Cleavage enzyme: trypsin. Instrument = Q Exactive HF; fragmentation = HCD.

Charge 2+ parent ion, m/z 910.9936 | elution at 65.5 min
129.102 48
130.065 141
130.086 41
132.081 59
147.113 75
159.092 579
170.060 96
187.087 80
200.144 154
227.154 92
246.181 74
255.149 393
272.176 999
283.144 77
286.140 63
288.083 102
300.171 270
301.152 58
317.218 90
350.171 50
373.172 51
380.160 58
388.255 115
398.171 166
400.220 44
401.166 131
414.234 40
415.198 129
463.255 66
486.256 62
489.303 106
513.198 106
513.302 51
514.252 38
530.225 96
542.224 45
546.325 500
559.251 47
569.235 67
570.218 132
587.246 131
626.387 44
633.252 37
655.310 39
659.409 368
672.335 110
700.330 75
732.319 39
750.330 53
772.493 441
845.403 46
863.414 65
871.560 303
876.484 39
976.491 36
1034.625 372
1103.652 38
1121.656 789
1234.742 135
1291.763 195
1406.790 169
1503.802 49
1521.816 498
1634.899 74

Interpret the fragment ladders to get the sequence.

Precursor neutral mass is 1819.973 Da (m/z 910.9936, charge state 2+).

Here is the y series, read from the C-terminus and starting from water plus a proton (19.018):
y1 147.113: +128.095 = K
y2 246.181: +99.068 = V
y3 317.218: +71.037 = A
y4 388.255: +71.037 = A
y5 489.303: +101.048 = T
y6 546.325: +57.022 = G
y7 659.409: +113.084 = L/I
y8 772.493: +113.084 = L/I
y9 871.560: +99.067 = V
y10 1034.625: +163.065 = Y
y11 1121.656: +87.031 = S
y12 1234.742: +113.086 = L/I
y13 1291.763: +57.021 = G
y14 1406.790: +115.027 = D
y15 1521.816: +115.026 = D
y16 1634.899: +113.083 = L/I
Between the last y ion and the whole peptide (MH+): 186.08 = W

Series: b; read from: N-terminus; start: a proton (1.007):
b2 300.171: +299.164 = a gap that may be L/I + W (this step gives no order)
b3 415.198: +115.027 = D
b4 530.225: +115.027 = D
b5 587.246: +57.021 = G
b6 700.330: +113.084 = L/I

The matching peptide is WLDDGLSYVIIGTAAVK; 1819.972 Da is its calculated mass. The steps do not tell L from I, so the letters chosen there are not shown by the ladders.

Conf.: high, 99%
Peak labels: 147.113: y1 | 246.181: y2 | 317.218: y3 | 388.255: y4 | 489.303: y5 | 546.325: y6 | 659.409: y7 | 772.493: y8 | 871.560: y9 | 1034.625: y10 | 1121.656: y11 | 1234.742: y12 | 1291.763: y13 | 1406.790: y14 | 1521.816: y15 | 1634.899: y16 | 300.171: b2 | 415.198: b3 | 530.225: b4 | 587.246: b5 | 700.330: b6 | 129.102: y1-H2O | 130.086: y1-NH3 | 1103.652: y11-H2O | 1503.802: y15-H2O | 569.235: b5-H2O | 272.176: a2 | 559.251: a5 | 672.335: a6 | 286.140: int. DGL | 288.083: int. DDG | 301.152: int. GTAA | 350.171: int. SYV | 373.172: int. DGLS | 401.166: int. LDDG | 463.255: int. LSYV | 159.092: immonium W